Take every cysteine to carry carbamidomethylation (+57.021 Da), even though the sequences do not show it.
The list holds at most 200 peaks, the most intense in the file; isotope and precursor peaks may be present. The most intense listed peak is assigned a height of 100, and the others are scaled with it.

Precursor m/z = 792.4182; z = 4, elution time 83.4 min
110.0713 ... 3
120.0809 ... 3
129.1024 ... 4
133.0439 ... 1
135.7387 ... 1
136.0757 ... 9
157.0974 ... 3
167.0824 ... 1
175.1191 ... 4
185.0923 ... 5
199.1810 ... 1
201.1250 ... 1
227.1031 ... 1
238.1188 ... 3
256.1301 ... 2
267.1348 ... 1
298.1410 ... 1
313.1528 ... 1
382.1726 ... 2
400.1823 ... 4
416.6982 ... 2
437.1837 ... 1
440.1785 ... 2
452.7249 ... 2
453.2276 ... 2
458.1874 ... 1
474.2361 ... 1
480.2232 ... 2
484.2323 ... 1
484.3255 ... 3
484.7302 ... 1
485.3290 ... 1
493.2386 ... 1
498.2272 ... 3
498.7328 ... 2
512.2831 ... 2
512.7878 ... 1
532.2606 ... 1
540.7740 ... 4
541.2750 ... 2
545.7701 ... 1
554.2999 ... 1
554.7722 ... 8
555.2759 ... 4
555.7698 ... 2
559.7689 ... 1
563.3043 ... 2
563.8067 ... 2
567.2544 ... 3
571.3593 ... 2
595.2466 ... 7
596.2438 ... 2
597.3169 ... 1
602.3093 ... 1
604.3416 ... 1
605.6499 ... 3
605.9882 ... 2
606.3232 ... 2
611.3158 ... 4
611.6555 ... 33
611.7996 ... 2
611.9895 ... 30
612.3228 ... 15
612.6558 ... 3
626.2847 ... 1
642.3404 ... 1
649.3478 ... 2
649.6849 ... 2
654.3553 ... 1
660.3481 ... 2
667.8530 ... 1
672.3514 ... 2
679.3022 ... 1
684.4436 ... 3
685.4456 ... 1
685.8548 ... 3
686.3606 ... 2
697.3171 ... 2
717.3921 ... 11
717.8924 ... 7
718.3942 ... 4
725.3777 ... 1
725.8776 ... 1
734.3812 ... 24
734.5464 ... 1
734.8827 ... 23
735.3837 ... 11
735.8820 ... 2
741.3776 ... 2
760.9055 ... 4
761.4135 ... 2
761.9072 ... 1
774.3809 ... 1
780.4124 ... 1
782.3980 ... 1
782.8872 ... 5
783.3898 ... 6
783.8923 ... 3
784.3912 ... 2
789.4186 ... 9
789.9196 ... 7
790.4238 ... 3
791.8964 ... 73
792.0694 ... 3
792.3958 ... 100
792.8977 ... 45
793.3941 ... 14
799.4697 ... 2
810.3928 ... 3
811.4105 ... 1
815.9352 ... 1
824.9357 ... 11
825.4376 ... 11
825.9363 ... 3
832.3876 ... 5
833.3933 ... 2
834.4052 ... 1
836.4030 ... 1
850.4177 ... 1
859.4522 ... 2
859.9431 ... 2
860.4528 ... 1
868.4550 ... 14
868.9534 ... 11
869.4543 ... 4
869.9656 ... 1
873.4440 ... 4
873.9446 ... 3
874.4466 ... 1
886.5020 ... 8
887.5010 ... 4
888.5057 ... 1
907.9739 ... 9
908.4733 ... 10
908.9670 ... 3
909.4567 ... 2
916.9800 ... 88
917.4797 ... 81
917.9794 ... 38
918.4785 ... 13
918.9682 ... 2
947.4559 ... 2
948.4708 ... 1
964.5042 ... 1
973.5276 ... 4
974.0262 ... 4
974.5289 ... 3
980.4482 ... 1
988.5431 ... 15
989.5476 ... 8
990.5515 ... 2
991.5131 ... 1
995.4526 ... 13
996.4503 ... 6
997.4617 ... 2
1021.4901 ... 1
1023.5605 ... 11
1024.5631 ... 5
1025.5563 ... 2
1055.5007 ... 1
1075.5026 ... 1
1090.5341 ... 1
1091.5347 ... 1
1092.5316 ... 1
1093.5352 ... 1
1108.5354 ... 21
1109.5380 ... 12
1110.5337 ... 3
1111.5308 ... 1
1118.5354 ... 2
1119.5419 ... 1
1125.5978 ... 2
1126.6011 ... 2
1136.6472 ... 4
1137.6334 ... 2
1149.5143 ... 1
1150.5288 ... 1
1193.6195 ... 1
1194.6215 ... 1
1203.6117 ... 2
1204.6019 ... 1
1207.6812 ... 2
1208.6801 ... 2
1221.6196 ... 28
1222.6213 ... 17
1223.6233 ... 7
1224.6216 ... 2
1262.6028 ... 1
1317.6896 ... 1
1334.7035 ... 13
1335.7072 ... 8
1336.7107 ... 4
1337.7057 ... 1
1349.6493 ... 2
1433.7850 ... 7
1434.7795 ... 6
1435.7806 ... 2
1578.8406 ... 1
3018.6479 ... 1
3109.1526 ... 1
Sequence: KDLDSLCYLLIPSAGSPEALHSDLSPVLR
Probability: 99%
Formula: C140H228N36O45S
Mass error: +1.8 ppm
Intensity explained: 61%
Cleavages seen: 20 of 28
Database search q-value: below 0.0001
Stretches of unproven order: K1-L6, P17-E18, P26-L28
Peaks accounted for: y1 = 175.1191, y4 = 484.3255, y5 = 571.3593, y6 = 684.4436, y7 = 799.4697, y8 = 886.5020, y9 = 1023.5605, y9++ = 512.2831, y10 = 1136.6472, y11 = 1207.6812, y11++ = 604.3416, y13 = 1433.7850, y13++ = 717.3921, y14++ = 760.9055, y15++ = 789.4186, y16++ = 824.9357, y17++ = 868.4550, y18++ = 916.9800, y18+++ = 611.6555, y19++ = 973.5276, y19+++ = 649.3478, b6 = 672.3514, b7 = 832.3876, b7++ = 416.6982, b8 = 995.4526, b8++ = 498.2272, b9 = 1108.5354, b9++ = 554.7722, b10 = 1221.6196, b10++ = 611.3158, b11 = 1334.7035, b11++ = 667.8530, y12-NH3++ = 660.3481, y15-H2O++ = 780.4124, y16-H2O++ = 815.9352, y17-H2O++ = 859.4522, y17-NH3++ = 859.9431, y18-H2O++ = 907.9739, b2-NH3 = 227.1031, b9-H2O = 1090.5341, b9-H2O++ = 545.7701, b10-H2O = 1203.6117, b10-H2O++ = 602.3093, b11-NH3 = 1317.6896, a10 = 1193.6195, internal PS-CO = 157.0974, internal PS-H2O = 167.0824, internal PS = 185.0923, internal SL = 201.1250, internal PSA-H2O = 238.1188, internal PSA = 256.1301, internal PEA = 298.1410, internal PSAG = 313.1528, internal PSAGS = 400.1823, internal LCY = 437.1837, immonium H = 110.0713, immonium C(cam) = 133.0439, immonium Y = 136.0757, y4 isotope = 485.3290, b8++ isotope = 498.7328, y9++ isotope = 512.7878, b9++ isotope = 555.2759, y18+++ isotope = 611.9895, y18+++ 2nd isotope = 612.3228, y18+++ 3rd isotope = 612.6558, y19+++ isotope = 649.6849, y6 isotope = 685.4456, y13++ isotope = 717.8924, y13++ 2nd isotope = 718.3942, y14++ isotope = 761.4135, y15++ isotope = 789.9196, y15++ 2nd isotope = 790.4238, y16++ isotope = 825.4376, y16++ 2nd isotope = 825.9363, b7 isotope = 833.3933, y17++ isotope = 868.9534, y17++ 2nd isotope = 869.4543, y8 isotope = 887.5010, y8 2nd isotope = 888.5057, y18-H2O++ isotope = 908.4733, y18-H2O++ 2nd isotope = 908.9670, y18++ isotope = 917.4797, y18++ 2nd isotope = 917.9794, y18++ 3rd isotope = 918.4785, y19++ isotope = 974.0262, y19++ 2nd isotope = 974.5289, b8 isotope = 996.4503, b8 2nd isotope = 997.4617, y9 isotope = 1024.5631, b9-H2O isotope = 1091.5347, b9-H2O 2nd isotope = 1092.5316, b9-H2O 3rd isotope = 1093.5352, b9 isotope = 1109.5380, b9 2nd isotope = 1110.5337, b9 3rd isotope = 1111.5308, a10 isotope = 1194.6215, y11 isotope = 1208.6801, b10 isotope = 1222.6213, b10 2nd isotope = 1223.6233, b10 3rd isotope = 1224.6216, b11 isotope = 1335.7072, b11 2nd isotope = 1336.7107, b11 3rd isotope = 1337.7057, y13 isotope = 1434.7795, y13 2nd isotope = 1435.7806

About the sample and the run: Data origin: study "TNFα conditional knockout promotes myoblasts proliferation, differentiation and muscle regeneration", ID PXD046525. The sample is from Mus musculus. Sample conditions: material: primary myoblasts; genotype: floxed control (Tnf flox); time: 2 days differentiation; extract: nuclear protein fraction. The digestion used trypsin. The instrument was Orbitrap Exploris 480, and the fragmentation method was HCD.